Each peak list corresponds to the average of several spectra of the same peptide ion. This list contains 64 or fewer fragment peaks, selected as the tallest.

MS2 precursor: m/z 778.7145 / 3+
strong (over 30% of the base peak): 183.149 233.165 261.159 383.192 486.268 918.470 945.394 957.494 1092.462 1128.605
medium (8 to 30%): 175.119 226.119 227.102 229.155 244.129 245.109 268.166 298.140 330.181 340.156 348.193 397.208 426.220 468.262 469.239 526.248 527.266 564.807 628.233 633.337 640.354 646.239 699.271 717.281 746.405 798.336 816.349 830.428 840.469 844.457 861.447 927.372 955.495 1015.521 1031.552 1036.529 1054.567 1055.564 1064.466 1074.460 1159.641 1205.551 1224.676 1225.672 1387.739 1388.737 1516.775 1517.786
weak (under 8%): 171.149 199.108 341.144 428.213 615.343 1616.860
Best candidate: ETYHDAVEF[Deamidated]LPLGDLFPGANK
Reliability: 99%
Chemical formula: C108H156N24O34; Theoretical neutral mass: 2333.1216 Da; Share of listed intensity explained: 43%; Bonds covered: 10 of 20; Stretches of unproven order: E1-A6, F9-L10, D14-L15, P17-A19, N20-K21
Identified fragments: y2 +NK = 261.159 | y5 +PGA = 486.268 | y6 +F = 633.337 | y8 +DL = 861.447 | y9 +G = 918.470 | y10 +L = 1031.552 | y11 +P = 1128.605 | y11^2 = 564.807 | b6 = 717.281 | b7 +V = 816.349 | b8 +E = 945.394 | y2-17 = 244.129 | y5-17 = 469.239 | b5-18 = 628.233 | b6-18 = 699.271 | b7-18 = 798.336 | internal-PGA = 226.119 | internal-PLG = 268.166 | internal-PGAN = 340.156 | internal-PLGD = 383.192

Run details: The material is from Escherichia coli. Tandem mass spectra were obtained by HCD.